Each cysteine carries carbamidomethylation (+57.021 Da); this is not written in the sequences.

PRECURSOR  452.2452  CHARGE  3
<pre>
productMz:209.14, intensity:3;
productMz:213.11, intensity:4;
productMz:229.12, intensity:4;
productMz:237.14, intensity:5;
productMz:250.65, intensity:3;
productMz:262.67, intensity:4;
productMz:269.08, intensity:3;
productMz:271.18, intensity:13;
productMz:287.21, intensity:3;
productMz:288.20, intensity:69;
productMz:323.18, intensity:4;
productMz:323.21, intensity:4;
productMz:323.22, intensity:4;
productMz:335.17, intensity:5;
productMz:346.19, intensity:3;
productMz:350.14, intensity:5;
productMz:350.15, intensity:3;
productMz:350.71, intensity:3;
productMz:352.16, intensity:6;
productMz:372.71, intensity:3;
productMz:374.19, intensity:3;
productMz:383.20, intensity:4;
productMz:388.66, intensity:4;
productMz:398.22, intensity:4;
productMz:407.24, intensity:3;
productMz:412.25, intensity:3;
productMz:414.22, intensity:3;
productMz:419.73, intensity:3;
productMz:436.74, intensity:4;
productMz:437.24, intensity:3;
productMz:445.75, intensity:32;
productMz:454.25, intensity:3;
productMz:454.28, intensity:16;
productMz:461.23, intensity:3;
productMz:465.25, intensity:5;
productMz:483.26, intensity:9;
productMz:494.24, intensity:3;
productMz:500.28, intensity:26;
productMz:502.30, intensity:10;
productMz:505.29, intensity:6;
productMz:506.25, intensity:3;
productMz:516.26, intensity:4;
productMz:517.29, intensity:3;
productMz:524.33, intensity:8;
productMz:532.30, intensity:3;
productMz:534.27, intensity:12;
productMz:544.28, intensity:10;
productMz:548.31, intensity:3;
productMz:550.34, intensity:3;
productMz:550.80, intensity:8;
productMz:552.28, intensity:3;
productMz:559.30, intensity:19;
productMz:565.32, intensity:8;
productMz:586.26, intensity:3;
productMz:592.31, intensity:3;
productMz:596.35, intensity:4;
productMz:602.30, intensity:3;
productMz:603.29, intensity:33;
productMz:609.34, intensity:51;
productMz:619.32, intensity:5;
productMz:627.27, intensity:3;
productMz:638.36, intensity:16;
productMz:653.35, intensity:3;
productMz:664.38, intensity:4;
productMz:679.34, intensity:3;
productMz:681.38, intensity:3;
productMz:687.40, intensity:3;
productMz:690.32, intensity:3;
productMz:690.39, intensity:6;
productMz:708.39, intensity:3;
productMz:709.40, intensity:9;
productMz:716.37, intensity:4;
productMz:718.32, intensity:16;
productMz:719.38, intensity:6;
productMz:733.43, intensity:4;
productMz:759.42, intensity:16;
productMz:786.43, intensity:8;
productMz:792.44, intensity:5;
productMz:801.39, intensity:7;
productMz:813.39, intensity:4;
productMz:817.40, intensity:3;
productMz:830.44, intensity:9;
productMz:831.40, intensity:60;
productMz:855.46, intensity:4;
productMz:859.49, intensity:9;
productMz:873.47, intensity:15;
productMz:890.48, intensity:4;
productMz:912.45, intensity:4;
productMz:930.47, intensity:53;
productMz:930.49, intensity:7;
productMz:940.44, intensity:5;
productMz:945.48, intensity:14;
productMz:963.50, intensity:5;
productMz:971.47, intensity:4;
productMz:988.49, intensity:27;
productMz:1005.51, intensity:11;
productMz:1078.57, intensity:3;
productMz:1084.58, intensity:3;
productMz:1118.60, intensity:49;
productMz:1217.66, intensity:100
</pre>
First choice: HVIDSFRPDIR (0.99)
Modified residues: none | Theoretical neutral mass: 1353.7153 Da | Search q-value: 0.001 | Protein match: MATH domain-containing protein (XAT740_LOCUS59759, A0A816GRW8) | Order not shown by the fragments: F6-R7, P8-D9, I10-R11
Ions assigned: {"a(2)": 209.14, "b(2)": 237.14, "y(4)^2": 250.65, "y(2)-NH3": 271.18, "y(2)": 288.20, "y(7)-H2O^2": 436.74, "y(7)-NH3^2": 437.24, "y(7)^2": 445.75, "b(4)": 465.25, "y(4)-NH3": 483.26, "y(4)": 500.28, "internal FRPD": 516.26, "b(9)^2": 534.27, "y(9)-H2O^2": 550.80, "b(5)": 552.28, "y(10)^2": 609.34, "y(6)-NH3": 786.43, "y(7)-NH3": 873.47, "y(7)": 890.48, "y(8)-NH3": 988.49, "y(8)": 1005.51, "y(9)": 1118.60, "y(10)": 1217.66}

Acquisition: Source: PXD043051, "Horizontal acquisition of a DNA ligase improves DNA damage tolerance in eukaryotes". organism=Adineta vaga. The sample: material: whole animal soluble protein extract. The digesting enzyme was trypsin. Recorded on timsTOF Pro.